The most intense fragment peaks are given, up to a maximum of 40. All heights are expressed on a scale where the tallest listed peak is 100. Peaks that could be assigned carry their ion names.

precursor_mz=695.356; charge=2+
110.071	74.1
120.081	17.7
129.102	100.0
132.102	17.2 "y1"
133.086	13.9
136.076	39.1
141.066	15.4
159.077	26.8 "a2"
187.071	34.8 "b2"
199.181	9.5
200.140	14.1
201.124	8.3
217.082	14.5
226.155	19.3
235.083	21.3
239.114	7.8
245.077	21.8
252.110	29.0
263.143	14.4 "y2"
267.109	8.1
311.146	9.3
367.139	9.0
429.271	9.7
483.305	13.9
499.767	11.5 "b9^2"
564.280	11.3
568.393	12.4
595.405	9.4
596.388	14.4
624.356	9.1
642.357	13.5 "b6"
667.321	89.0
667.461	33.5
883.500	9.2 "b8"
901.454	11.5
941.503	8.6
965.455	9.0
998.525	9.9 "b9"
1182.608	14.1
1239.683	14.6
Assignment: GEAKKQLQDEML [99%]
Theoretical neutral mass: 1388.6970 Da
Intensity explained: 17%
Bond coverage: 6 of 11
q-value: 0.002
From protein: Prelamin-A/C (LMNA, P02545)
Organism: Homo sapiens
Order not shown by the fragments: G1-E2, A3-Q6, L7-Q8

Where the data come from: The sample material stems from Homo sapiens. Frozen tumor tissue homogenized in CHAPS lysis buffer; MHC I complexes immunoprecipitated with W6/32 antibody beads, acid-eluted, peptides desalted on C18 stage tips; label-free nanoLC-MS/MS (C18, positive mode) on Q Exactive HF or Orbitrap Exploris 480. Digestion protocol: none (no protease).